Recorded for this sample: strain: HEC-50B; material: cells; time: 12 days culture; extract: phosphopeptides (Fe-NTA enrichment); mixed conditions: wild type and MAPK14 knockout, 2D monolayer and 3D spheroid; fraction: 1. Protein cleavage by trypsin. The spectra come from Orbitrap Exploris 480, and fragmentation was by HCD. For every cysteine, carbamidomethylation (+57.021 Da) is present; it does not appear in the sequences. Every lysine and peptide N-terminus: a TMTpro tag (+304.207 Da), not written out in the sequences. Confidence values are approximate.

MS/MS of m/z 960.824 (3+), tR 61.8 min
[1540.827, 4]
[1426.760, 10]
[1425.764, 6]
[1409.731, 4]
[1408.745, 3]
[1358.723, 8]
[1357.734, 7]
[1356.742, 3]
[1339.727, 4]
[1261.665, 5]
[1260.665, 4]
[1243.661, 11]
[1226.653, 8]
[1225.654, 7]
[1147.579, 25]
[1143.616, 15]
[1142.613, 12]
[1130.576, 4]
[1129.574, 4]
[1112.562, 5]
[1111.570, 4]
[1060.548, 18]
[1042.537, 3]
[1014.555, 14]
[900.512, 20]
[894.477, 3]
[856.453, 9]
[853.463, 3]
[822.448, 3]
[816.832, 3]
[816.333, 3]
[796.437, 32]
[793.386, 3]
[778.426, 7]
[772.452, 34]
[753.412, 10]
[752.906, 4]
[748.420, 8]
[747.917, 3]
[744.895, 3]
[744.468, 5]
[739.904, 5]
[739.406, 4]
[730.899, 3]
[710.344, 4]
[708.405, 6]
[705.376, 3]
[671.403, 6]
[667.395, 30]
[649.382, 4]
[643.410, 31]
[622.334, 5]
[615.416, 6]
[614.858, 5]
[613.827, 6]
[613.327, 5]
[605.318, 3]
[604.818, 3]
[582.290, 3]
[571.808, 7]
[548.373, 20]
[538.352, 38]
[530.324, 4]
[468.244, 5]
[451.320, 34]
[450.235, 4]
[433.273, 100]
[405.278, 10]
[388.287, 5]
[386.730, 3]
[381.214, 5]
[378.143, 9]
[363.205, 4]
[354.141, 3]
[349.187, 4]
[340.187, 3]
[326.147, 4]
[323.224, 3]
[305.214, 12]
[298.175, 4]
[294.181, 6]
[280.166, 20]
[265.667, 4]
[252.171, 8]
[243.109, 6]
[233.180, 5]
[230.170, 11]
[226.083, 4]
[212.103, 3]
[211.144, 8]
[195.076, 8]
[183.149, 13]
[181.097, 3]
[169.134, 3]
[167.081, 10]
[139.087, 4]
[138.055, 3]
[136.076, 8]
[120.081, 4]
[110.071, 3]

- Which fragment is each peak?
  136.076 immonium Y
183.149 internal-PL-CO
211.144 internal-PL
243.109 internal-QN
280.166 internal-PLS-H2O
298.175 internal-PLS
305.214 tag ion
340.187 internal-PLE
378.143 internal-IS[Phospho]P
405.278 a1
433.273 b1
451.320 y1
468.244 internal-PLEQ
530.324 b2
538.352 y2
582.290 internal-PLEQN
615.416 a3
643.410 b3
649.382 y3-H2O
667.395 y3
710.344 internal-PLEQNQ
772.452 b4
778.426 y4-H2O
796.437 y4
900.512 b5
1014.555 b6
1042.537 y6-H2O
1060.548 y6
1129.574 y7-H2O
1130.576 y7-H2O 13C
1142.613 b7
1143.616 b7 13C
1147.579 y7
1225.654 b8-H2O
1226.653 b8-H2O 13C
1243.661 b8
1260.665 y8
1261.665 y8 13C
1339.727 b9-NH3
1356.742 b9
1425.764 b10-H3PO4
1426.760 b10-H3PO4 13C

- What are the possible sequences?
  QPLEQNQTIS[Phospho]PLSTYEESK, 99%

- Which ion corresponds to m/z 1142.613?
  m/z 1142.613: b7, the first 7 residues (QPLEQNQ), charge 1+.

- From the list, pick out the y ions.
  y1, y2, y3, y4, y6, y7 and y8.

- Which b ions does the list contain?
  b1, b2, b3, b4, b5, b6, b7, b8 and b9.

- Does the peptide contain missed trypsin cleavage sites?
  Zero.